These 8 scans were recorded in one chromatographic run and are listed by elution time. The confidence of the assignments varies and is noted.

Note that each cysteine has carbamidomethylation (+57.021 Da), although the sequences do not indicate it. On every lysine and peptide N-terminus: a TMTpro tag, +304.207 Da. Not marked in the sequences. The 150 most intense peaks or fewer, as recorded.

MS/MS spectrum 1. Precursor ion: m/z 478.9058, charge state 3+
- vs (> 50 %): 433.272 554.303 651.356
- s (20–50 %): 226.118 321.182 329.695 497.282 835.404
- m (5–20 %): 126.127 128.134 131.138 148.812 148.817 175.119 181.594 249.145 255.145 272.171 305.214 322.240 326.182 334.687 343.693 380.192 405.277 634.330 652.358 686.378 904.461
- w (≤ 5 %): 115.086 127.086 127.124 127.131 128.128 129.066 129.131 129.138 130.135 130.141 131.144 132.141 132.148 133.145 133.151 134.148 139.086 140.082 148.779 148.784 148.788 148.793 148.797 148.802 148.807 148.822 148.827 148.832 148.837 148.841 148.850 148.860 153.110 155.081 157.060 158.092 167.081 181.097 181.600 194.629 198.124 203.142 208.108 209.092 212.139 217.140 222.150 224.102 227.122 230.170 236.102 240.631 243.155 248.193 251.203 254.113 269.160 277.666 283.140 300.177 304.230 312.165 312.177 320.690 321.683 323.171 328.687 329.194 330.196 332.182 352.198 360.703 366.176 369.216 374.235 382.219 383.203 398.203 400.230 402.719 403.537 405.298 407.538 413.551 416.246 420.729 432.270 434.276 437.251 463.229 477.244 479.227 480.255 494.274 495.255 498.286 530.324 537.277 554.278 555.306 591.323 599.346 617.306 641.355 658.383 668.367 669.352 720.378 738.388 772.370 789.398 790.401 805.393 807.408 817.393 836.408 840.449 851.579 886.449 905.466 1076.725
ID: QPS(ph)SPGPQPR
P(correct): 95%
Modifications: phosphorylation on S3 | Species: Mus musculus | Order taken from the database: none
Peak assignments: 126.127 (reporter ion), 127.086 (internal PG-CO), 127.124 (reporter ion), 127.131 (reporter ion), 128.128 (reporter ion), 128.134 (reporter ion), 129.131 (reporter ion), 129.138 (reporter ion), 130.135 (reporter ion), 130.141 (reporter ion), 131.138 (reporter ion), 131.144 (reporter ion), 132.141 (reporter ion), 132.148 (reporter ion), 133.145 (reporter ion), 133.151 (reporter ion), 134.148 (reporter ion), 155.081 (internal PG), 158.092 (y1-NH3+), 175.119 (y1+), 198.124 (internal PQ-CO), 226.118 (internal PQ), 227.122 (internal PQ 13C), 240.631 (y4-NH3++), 249.145 (y4++), 255.145 (y2-NH3+), 272.171 (y2+), 283.140 (internal GPQ), 305.214 (whole tag), 323.171 (internal PQP), 326.182 (y6++), 380.192 (internal PGPQ), 382.219 (y3-H2O+), 383.203 (y3-NH3+), 400.230 (y3+), 405.277 (a1+), 433.272 (b1+), 434.276 (b1+ 13C), 477.244 (internal PGPQP), 497.282 (y4+), 498.286 (y4+ 13C), 530.324 (b2+), 537.277 (y5-NH3+), 554.303 (y5+), 555.306 (y5+ 13C), 599.346 (b3-H3PO4+), 634.330 (y6-NH3+), 651.356 (y6+), 652.358 (y6+ 13C), 686.378 (b4-H3PO4+), 720.378 (y7-H2O+), 738.388 (y7+), 807.408 (y8-H3PO4+), 840.449 (b6-H3PO4+), 904.461 (y9-H3PO4+), 905.466 (y9-H3PO4+ 13C)

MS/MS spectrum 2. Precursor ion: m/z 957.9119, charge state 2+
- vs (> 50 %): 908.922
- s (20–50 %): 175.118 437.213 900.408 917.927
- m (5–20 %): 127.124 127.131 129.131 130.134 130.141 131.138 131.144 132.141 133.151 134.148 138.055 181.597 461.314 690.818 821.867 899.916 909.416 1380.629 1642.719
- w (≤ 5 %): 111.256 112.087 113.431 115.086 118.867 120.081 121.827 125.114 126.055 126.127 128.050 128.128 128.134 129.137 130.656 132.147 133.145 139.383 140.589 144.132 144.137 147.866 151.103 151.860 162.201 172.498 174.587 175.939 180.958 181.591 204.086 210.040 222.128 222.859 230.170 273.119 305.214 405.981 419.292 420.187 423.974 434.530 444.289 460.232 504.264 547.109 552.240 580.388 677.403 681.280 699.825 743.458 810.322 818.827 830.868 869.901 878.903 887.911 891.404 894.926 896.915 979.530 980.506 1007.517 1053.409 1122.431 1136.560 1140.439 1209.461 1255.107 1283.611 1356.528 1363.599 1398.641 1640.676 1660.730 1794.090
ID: RFS(ph)SGGEEEDFDR
P(correct): 95%
Modifications: phosphorylation on S3 | Species: Mus musculus | Order taken from the database: F2-S3, G5-E7, F11-D12
Peak assignments: 112.087 (immonium R-NH3), 120.081 (immonium F), 126.127 (reporter ion), 127.124 (reporter ion), 127.131 (reporter ion), 128.128 (reporter ion), 128.134 (reporter ion), 129.131 (reporter ion), 129.137 (reporter ion), 130.134 (reporter ion), 130.141 (reporter ion), 131.138 (reporter ion), 131.144 (reporter ion), 132.141 (reporter ion), 132.147 (reporter ion), 133.145 (reporter ion), 133.151 (reporter ion), 134.148 (reporter ion), 175.118 (y1+), 273.119 (y2-NH3+), 305.214 (whole tag), 420.187 (y3-NH3+), 437.213 (y3+), 461.314 (b1+), 504.264 (b7-H3PO4++), 552.240 (y4+), 580.388 (a2+), 677.403 (b3-H3PO4+), 681.280 (y5+), 690.818 (b10-H3PO4++), 810.322 (y6+), 821.867 (b12-H3PO4++), 908.922 (p-H3PO4++), 909.416 (p-H3PO4++ 13C), 1007.517 (b7-H3PO4+), 1053.409 (y9+), 1122.431 (y10-H2O+), 1136.560 (b8-H3PO4+), 1140.439 (y10+), 1209.461 (y11-H3PO4+), 1356.528 (y12-H3PO4+), 1380.629 (b10-H3PO4+), 1642.719 (b12-H3PO4+)

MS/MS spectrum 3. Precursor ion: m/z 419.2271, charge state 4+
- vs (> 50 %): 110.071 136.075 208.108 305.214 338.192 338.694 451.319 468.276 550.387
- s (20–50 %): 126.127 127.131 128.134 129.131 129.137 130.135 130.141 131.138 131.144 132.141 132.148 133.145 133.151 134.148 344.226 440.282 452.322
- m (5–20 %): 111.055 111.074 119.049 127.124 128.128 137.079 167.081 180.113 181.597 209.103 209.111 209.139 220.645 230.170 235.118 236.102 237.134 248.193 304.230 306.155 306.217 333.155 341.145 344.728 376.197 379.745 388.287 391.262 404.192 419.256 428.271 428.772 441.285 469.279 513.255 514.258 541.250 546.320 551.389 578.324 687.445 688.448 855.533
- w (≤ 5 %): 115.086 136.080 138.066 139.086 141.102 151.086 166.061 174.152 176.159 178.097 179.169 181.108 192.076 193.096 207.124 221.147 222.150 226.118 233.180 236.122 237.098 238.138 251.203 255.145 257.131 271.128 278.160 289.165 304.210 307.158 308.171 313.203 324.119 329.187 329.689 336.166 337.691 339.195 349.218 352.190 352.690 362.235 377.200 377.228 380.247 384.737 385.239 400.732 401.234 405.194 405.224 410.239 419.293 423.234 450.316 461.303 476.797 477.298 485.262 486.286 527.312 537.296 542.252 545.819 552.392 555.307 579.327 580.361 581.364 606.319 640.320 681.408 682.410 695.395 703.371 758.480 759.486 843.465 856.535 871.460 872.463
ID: YSS(ph)PPAHVK
P(correct): 99%
Modifications: phosphorylation on S3 | Species: Mus musculus | Order taken from the database: none
Peak assignments: 110.071 (immonium H), 111.074 (immonium H 13C), 126.127 (reporter ion), 127.124 (reporter ion), 127.131 (reporter ion), 128.128 (reporter ion), 128.134 (reporter ion), 129.131 (reporter ion), 129.137 (reporter ion), 130.135 (reporter ion), 130.141 (reporter ion), 131.138 (reporter ion), 131.144 (reporter ion), 132.141 (reporter ion), 132.148 (reporter ion), 133.145 (reporter ion), 133.151 (reporter ion), 134.148 (reporter ion), 136.075 (immonium Y), 137.079 (immonium Y 13C), 181.108 (internal AH-CO), 209.103 (internal AH), 209.139 (internal HV-CO), 237.134 (internal HV), 238.138 (internal HV 13C), 305.214 (whole tag), 306.155 (internal PAH), 306.217 (whole tag 13C), 307.158 (internal PAH 13C), 308.171 (internal AHV), 344.226 (y3++), 344.728 (y3++ 13C), 379.745 (y4++), 380.247 (y4++ 13C), 405.224 (internal PAHV), 428.271 (y5++), 428.772 (y5++ 13C), 440.282 (a1+), 441.285 (a1+ 13C), 451.319 (y1+), 452.322 (y1+ 13C), 468.276 (b1+), 469.279 (b1+ 13C), 476.797 (y6++), 477.298 (y6++ 13C), 527.312 (a2+), 537.296 (b2-H2O+), 550.387 (y2+), 551.389 (y2+ 13C), 552.392 (y2+ 13C2), 555.307 (b2+), 687.445 (y3+), 688.448 (y3+ 13C), 758.480 (y4+), 759.486 (y4+ 13C), 855.533 (y5+), 856.535 (y5+ 13C)

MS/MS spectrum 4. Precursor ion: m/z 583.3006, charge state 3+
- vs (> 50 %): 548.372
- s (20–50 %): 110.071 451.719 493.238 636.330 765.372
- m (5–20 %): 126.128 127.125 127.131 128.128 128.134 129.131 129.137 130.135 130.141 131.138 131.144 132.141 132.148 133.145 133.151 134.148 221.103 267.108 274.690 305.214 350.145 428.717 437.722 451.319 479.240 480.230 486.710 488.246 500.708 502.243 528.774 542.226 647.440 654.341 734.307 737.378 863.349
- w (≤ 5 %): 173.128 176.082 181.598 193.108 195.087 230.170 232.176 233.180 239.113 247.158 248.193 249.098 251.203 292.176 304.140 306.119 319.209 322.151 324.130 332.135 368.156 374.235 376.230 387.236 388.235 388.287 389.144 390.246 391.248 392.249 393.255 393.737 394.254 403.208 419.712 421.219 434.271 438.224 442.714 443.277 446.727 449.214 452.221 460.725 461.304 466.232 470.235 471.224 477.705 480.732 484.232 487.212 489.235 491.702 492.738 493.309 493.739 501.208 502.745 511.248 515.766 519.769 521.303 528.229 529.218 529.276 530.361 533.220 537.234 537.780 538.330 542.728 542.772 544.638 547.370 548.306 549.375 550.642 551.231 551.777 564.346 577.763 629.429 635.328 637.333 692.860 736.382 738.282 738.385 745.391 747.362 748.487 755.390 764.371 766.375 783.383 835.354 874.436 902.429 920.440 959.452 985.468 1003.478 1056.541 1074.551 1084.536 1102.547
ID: S(ph)FDEHTVPK
P(correct): 99%
Modifications: phosphorylation on S1 | Species: Mus musculus | Order taken from the database: S1-D3
Peak assignments: 110.071 (immonium H), 126.128 (reporter ion), 127.125 (reporter ion), 127.131 (reporter ion), 128.128 (reporter ion), 128.134 (reporter ion), 129.131 (reporter ion), 129.137 (reporter ion), 130.135 (reporter ion), 130.141 (reporter ion), 131.138 (reporter ion), 131.144 (reporter ion), 132.141 (reporter ion), 132.148 (reporter ion), 133.145 (reporter ion), 133.151 (reporter ion), 134.148 (reporter ion), 221.103 (internal HT-H2O), 239.113 (internal HT), 249.098 (internal EH-H2O), 267.108 (internal EH), 274.690 (y2++), 305.214 (whole tag), 350.145 (internal EHT-H2O), 368.156 (internal EHT), 434.271 (y5-H2O++), 443.277 (y5++), 451.319 (y1+), 451.719 (b5-H3PO4++), 452.221 (b5-H3PO4++ 13C), 491.702 (b5-H2O++), 500.708 (b5++), 501.208 (b5++ 13C), 502.243 (b6-H3PO4++), 502.745 (b6-H3PO4++ 13C), 521.303 (b2-H3PO4+), 530.361 (y2-H2O+), 542.226 (b6-H2O++), 542.728 (b6-H2O++ 13C), 548.372 (y2+), 549.375 (y2+ 13C), 550.642 (p-H3PO4+++), 551.231 (b6++), 551.777 (b7-H3PO4++), 629.429 (y3-H2O+), 636.330 (b3-H3PO4+), 637.333 (b3-H3PO4+ 13C), 647.440 (y3+), 734.307 (b3+), 748.487 (y4+), 765.372 (b4-H3PO4+), 766.375 (b4-H3PO4+ 13C), 835.354 (a4+), 863.349 (b4+), 902.429 (b5-H3PO4+), 1003.478 (b6-H3PO4+), 1102.547 (b7-H3PO4+)

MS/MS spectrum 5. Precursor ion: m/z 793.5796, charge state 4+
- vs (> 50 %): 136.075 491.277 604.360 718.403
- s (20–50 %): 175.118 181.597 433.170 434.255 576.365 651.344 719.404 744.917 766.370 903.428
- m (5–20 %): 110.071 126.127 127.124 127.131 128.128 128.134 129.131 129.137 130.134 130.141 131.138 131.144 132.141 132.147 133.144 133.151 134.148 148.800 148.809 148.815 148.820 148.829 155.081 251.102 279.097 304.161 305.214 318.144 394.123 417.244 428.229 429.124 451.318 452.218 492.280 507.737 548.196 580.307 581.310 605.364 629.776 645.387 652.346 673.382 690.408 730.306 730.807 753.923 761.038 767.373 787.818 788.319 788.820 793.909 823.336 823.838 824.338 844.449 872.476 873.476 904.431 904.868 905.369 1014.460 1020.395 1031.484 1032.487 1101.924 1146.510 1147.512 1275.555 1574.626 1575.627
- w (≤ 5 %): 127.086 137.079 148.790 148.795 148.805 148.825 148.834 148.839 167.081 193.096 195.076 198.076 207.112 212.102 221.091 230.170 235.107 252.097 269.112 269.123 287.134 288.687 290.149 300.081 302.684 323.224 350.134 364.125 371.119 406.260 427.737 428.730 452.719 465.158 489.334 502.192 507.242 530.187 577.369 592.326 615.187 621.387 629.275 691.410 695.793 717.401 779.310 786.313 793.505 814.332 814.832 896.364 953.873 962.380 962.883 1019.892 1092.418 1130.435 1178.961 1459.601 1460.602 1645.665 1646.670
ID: EGINPGYDDYADS(ph)DEDQHDAYLER
P(correct): 99%
Modifications: phosphorylation on S13 | Species: Mus musculus | Order taken from the database: P5-G6, Y7-S13
Peak assignments: 110.071 (immonium H), 126.127 (reporter ion), 127.086 (internal PG-CO), 127.124 (reporter ion), 127.131 (reporter ion), 128.128 (reporter ion), 128.134 (reporter ion), 129.131 (reporter ion), 129.137 (reporter ion), 130.134 (reporter ion), 130.141 (reporter ion), 131.138 (reporter ion), 131.144 (reporter ion), 132.141 (reporter ion), 132.147 (reporter ion), 133.144 (reporter ion), 133.151 (reporter ion), 134.148 (reporter ion), 136.075 (immonium Y), 137.079 (immonium Y 13C), 155.081 (internal PG), 175.118 (y1+), 193.096 (internal GY-CO), 207.112 (internal YA-CO), 212.102 (internal NP), 221.091 (internal GY), 235.107 (internal YA), 251.102 (internal YD-CO), 269.123 (internal NPG), 279.097 (internal YD), 287.134 (y2-NH3+), 304.161 (y2+), 305.214 (whole tag), 318.144 (internal PGY), 350.134 (internal DYA), 394.123 (internal YDD), 406.260 (a1+), 417.244 (y3+), 433.170 (internal PGYD), 434.255 (b1+), 452.218 (y7++), 452.719 (y7++ 13C), 465.158 (internal DDYA), 491.277 (b2+), 492.280 (b2+ 13C), 507.242 (y8-H2O++), 507.737 (y8-NH3++), 548.196 (internal PGYDD), 576.365 (a3+), 577.369 (a3+ 13C), 580.307 (y4+), 581.310 (y4+ 13C), 604.360 (b3+), 605.364 (b3+ 13C), 629.275 (y10-H2O++), 629.776 (y10-H2O++ 13C), 651.344 (y5+), 652.346 (y5+ 13C), 690.408 (a4+), 691.410 (a4+ 13C), 695.793 (y11++), 718.403 (b4+), 719.404 (b4+ 13C), 730.306 (y12-H3PO4++), 730.807 (y12-H3PO4++ 13C), 766.370 (y6+), 767.373 (y6+ 13C), 787.818 (y13-H3PO4++), 788.319 (y13-H3PO4++ 13C), 788.820 (y13-H3PO4++ 13C2), 823.336 (y14-H3PO4++), 823.838 (y14-H3PO4++ 13C), 824.338 (y14-H3PO4++ 13C2), 872.476 (b6+), 873.476 (b6+ 13C), 903.428 (y7+), 904.431 (y7+ 13C), 904.868 (y15-H3PO4++), 905.369 (y15-H3PO4++ 13C), 962.380 (y16-H3PO4++), 962.883 (y16-H3PO4++ 13C), 1014.460 (y8-NH3+), 1019.892 (y17-H3PO4++), 1031.484 (y8+), 1032.487 (y8+ 13C), 1146.510 (y9+), 1147.512 (y9+ 13C), 1275.555 (y10+), 1459.601 (y12-H3PO4+), 1460.602 (y12-H3PO4+ 13C), 1574.626 (y13-H3PO4+), 1575.627 (y13-H3PO4+ 13C), 1645.665 (y14-H3PO4+), 1646.670 (y14-H3PO4+ 13C)

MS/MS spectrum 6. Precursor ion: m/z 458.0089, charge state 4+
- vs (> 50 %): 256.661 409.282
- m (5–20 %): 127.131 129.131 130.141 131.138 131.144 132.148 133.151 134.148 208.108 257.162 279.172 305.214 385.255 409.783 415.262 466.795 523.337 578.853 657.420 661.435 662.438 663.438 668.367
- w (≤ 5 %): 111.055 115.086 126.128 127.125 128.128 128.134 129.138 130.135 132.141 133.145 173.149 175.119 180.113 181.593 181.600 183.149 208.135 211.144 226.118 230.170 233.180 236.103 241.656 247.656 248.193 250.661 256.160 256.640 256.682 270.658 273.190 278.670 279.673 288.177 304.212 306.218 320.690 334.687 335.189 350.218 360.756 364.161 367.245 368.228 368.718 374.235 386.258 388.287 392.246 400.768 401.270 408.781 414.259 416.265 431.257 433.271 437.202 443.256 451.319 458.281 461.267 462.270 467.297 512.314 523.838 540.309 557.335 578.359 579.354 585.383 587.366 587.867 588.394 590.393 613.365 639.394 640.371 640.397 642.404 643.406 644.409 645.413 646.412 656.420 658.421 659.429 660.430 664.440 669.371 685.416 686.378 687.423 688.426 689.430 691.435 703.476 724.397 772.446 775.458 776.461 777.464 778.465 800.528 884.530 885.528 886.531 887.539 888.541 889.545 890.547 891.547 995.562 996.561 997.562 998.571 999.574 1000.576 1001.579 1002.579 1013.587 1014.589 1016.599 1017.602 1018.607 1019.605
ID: SS(ph)PQLDPLRK
P(correct): 60%
Alternative assignments: S(ph)SPQLDPLRK, 40%
Species: Mus musculus
Peak assignments (top candidate): 126.128 (reporter ion), 127.125 (reporter ion), 127.131 (reporter ion), 128.128 (reporter ion), 128.134 (reporter ion), 129.131 (reporter ion), 129.138 (reporter ion), 130.135 (reporter ion), 130.141 (reporter ion), 131.138 (reporter ion), 131.144 (reporter ion), 132.141 (reporter ion), 132.148 (reporter ion), 133.145 (reporter ion), 133.151 (reporter ion), 134.148 (reporter ion), 273.190 (y4+++), 304.212 (y2++), 305.214 (whole tag), 306.218 (whole tag 13C), 360.756 (y3++), 367.245 (internal PLR), 392.246 (b1+), 400.768 (y4-NH3++), 401.270 (y4-NH3++ 13C), 409.282 (y4++), 409.783 (y4++ 13C), 451.319 (y1+), 461.267 (b2-H3PO4+), 462.270 (b2-H3PO4+ 13C), 466.795 (y5++), 467.297 (y5++ 13C), 523.337 (y6++), 523.838 (y6++ 13C), 578.359 (y7-H2O++), 578.853 (y7-NH3++), 579.354 (y7-NH3++ 13C), 587.366 (y7++), 587.867 (y7++ 13C), 590.393 (y2-NH3+), 686.378 (b4-H3PO4+), 703.476 (y3-NH3+), 800.528 (y4-NH3+)

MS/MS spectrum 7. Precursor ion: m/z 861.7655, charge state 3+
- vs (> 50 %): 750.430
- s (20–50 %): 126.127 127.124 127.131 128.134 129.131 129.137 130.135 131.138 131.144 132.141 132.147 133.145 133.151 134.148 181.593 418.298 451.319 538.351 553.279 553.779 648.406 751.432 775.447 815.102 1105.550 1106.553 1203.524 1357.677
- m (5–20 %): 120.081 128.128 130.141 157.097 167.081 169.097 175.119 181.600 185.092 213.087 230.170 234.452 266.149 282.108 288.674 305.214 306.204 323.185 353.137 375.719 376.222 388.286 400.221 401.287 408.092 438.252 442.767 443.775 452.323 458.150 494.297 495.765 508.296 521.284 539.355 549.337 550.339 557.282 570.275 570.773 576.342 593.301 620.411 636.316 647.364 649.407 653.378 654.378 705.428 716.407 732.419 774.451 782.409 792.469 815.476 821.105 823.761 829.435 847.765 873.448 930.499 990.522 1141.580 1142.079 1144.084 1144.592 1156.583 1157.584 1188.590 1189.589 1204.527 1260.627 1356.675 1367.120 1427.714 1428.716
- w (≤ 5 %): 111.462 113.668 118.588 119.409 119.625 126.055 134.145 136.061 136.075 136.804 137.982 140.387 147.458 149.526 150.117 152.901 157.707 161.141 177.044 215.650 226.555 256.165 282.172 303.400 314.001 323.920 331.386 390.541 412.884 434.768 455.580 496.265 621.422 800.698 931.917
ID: IMVGST(ph)DDPSVFSLPDSK
P(correct): 60%
Alternative assignments: IMVGS(ph)TDDPSVFSLPDSK, 40%
Species: Mus musculus
Peak assignments (top candidate): 120.081 (immonium F), 126.127 (reporter ion), 127.124 (reporter ion), 127.131 (reporter ion), 128.128 (reporter ion), 128.134 (reporter ion), 129.131 (reporter ion), 129.137 (reporter ion), 130.135 (reporter ion), 130.141 (reporter ion), 131.138 (reporter ion), 131.144 (reporter ion), 132.141 (reporter ion), 132.147 (reporter ion), 133.145 (reporter ion), 133.151 (reporter ion), 134.145 (reporter ion), 134.148 (reporter ion), 305.214 (whole tag), 375.719 (y4++), 376.222 (y4++ 13C), 418.298 (b1+), 451.319 (y1+), 452.323 (y1+ 13C), 538.351 (y2+), 539.355 (y2+ 13C), 549.337 (b2+), 550.339 (b2+ 13C), 620.411 (a3+), 648.406 (b3+), 649.407 (b3+ 13C), 653.378 (y3+), 654.378 (y3+ 13C), 705.428 (b4+), 732.419 (y4-H2O+), 750.430 (y4+), 751.432 (y4+ 13C), 774.451 (b5-H2O+), 990.522 (b7-H3PO4+), 1105.550 (b8-H3PO4+), 1106.553 (b8-H3PO4+ 13C), 1203.524 (b8+), 1204.527 (b8+ 13C)

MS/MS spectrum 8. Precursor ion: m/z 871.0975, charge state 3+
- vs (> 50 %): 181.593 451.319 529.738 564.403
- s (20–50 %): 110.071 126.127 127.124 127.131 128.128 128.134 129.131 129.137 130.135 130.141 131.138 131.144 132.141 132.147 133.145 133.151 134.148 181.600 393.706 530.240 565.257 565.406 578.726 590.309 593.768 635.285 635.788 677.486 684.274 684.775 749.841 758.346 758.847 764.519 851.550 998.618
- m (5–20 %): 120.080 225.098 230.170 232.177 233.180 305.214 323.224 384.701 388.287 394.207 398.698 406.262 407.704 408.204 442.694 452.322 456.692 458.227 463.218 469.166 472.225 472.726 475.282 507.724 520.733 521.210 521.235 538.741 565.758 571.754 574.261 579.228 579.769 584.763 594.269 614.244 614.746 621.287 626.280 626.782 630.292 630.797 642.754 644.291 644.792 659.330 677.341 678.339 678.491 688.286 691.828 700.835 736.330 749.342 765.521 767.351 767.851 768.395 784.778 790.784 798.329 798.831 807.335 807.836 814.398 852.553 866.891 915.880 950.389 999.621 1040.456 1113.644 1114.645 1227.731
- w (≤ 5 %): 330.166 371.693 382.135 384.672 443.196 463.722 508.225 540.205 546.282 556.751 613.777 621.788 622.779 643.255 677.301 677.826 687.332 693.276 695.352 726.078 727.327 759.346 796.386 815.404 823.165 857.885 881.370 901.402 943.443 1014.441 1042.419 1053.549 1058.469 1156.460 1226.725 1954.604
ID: TS(ph)DSHEDAGTLDFSSLLK
P(correct): 85%
Alternative assignments: T(ph)SDSHEDAGTLDFSSLLK, 10%
Modifications: phosphorylation on S2 | Species: Mus musculus | Order taken from the database: S2-D3, S4-H5
Peak assignments (top candidate): 110.071 (immonium H), 120.080 (immonium F), 126.127 (reporter ion), 127.124 (reporter ion), 127.131 (reporter ion), 128.128 (reporter ion), 128.134 (reporter ion), 129.131 (reporter ion), 129.137 (reporter ion), 130.135 (reporter ion), 130.141 (reporter ion), 131.138 (reporter ion), 131.144 (reporter ion), 132.141 (reporter ion), 132.147 (reporter ion), 133.145 (reporter ion), 133.151 (reporter ion), 134.148 (reporter ion), 225.098 (internal SH), 305.214 (whole tag), 330.166 (internal TLD), 382.135 (internal HED), 406.262 (b1+), 407.704 (b5-H3PO4++), 408.204 (b5-H3PO4++ 13C), 451.319 (y1+), 452.322 (y1+ 13C), 456.692 (b5++), 463.218 (internal LDFS), 469.166 (internal DSHE), 472.225 (b6-H3PO4++), 472.726 (b6-H3PO4++ 13C), 475.282 (b2-H3PO4+), 521.210 (b6++), 529.738 (b7-H3PO4++), 530.240 (b7-H3PO4++ 13C), 564.403 (y2+), 565.257 (b8-H3PO4++), 565.406 (y2+ 13C), 565.758 (b8-H3PO4++ 13C), 578.726 (b7++), 579.228 (b7++ 13C), 590.309 (b3-H3PO4+), 593.768 (b9-H3PO4++), 594.269 (b9-H3PO4++ 13C), 614.244 (b8++), 614.746 (b8++ 13C), 642.754 (b9++), 643.255 (b9++ 13C), 644.291 (b10-H3PO4++), 644.792 (b10-H3PO4++ 13C), 677.341 (b4-H3PO4+), 677.486 (y3+), 678.339 (b4-H3PO4+ 13C), 678.491 (y3+ 13C), 684.274 (b10-H2O++), 684.775 (b10-H2O++ 13C), 688.286 (b3+), 693.276 (b10++), 700.835 (b11-H3PO4++), 758.346 (b12-H3PO4++), 758.847 (b12-H3PO4++ 13C), 759.346 (b12-H3PO4++ 13C2), 764.519 (y4+), 765.521 (y4+ 13C), 798.329 (b12-H2O++), 798.831 (b12-H2O++ 13C), 807.335 (b12++), 807.836 (b12++ 13C), 814.398 (b5-H3PO4+), 815.404 (b5-H3PO4+ 13C), 851.550 (y5+), 852.553 (y5+ 13C), 943.443 (b6-H3PO4+), 998.618 (y6+), 999.621 (y6+ 13C), 1058.469 (b7-H3PO4+), 1113.644 (y7+), 1114.645 (y7+ 13C), 1226.725 (y8+)

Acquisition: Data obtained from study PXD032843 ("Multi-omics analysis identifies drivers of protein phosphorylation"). organism=Mus musculus. The study asks which genetic factors drive protein phosphorylation across genetically diverse mice. Heart, kidney and liver from one male and one female mouse of each of 58 Collaborative Cross strains were profiled for proteins, phosphopeptides and transcripts. Phosphorylation QTL were mapped and mediation analysis identified kinases and other regulators. Each run is a TMT multiplex of many mice. Proteins were proteolysed with trypsin. For these spectra the fragmentation method was HCD.